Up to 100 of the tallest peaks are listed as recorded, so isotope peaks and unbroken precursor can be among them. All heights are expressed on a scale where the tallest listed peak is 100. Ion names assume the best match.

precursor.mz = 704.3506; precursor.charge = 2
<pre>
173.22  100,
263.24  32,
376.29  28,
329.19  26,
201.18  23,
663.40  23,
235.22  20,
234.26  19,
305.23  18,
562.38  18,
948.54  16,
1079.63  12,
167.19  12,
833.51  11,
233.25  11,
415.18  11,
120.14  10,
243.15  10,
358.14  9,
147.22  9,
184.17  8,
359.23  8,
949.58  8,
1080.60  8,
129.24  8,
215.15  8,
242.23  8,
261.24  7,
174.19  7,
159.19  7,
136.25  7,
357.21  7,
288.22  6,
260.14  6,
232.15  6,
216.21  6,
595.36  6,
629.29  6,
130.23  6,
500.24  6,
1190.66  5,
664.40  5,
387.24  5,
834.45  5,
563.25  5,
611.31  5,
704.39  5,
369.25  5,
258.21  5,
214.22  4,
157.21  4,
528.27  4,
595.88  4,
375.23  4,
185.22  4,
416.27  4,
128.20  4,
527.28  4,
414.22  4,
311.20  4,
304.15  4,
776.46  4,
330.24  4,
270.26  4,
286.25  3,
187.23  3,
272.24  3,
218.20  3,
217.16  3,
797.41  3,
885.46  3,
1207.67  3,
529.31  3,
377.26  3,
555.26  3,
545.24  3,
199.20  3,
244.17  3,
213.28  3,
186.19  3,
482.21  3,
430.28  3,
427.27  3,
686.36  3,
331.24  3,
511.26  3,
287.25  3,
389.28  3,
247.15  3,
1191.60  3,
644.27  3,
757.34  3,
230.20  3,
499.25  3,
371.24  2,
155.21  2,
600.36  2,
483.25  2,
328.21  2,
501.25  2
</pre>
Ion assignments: 147.22 -> y_1, 234.26 -> y_2, 305.23 -> y_3, 376.29 -> y_4, 562.38 -> y_5, 663.40 -> y_6, 776.46 -> y_7, 833.51 -> y_8, 948.54 -> y_9, 1079.63 -> y_10, 1207.67 -> y_11, 201.18 -> b_2, 329.19 -> b_3, 288.22 -> y_3-NH3, 184.17 -> b_2-NH3, 311.20 -> b_3-H2O, 173.22 -> a_2, 159.19 -> immonium W, 377.26 -> y_4 isotope, 563.25 -> y_5 isotope, 664.40 -> y_6 isotope, 834.45 -> y_8 isotope, 949.58 -> y_9 isotope, 1080.60 -> y_10 isotope
Suggested sequence: SIQMDGLTWAASK
Reliability: 0.99
Formula: C61H98N16O20S | Theoretical neutral mass: 1406.6864 Da | Precursor mass error: +0.2 ppm | Matched intensity: 48% | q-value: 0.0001 | Protein match: Elongation factor 1-beta' (552649, A0A7M7R9H2) | Location: 156-168 | Protein's organism: Apis mellifera | Order taken from the database: S1-I2

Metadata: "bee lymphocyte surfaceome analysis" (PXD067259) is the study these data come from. The sample was prepared from Apis mellifera. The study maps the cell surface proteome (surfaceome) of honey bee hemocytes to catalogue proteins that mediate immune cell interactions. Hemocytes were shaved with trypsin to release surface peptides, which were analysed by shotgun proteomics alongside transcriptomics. The sample: material: hemocytes; extract: cell-surface tryptic shaving peptides. Peptides were produced with trypsin as the protease. Mass spectrometer: Orbitrap Exploris 240. Fragmentation method: HCD. Fragment m/z values are accurate only to about 0.5.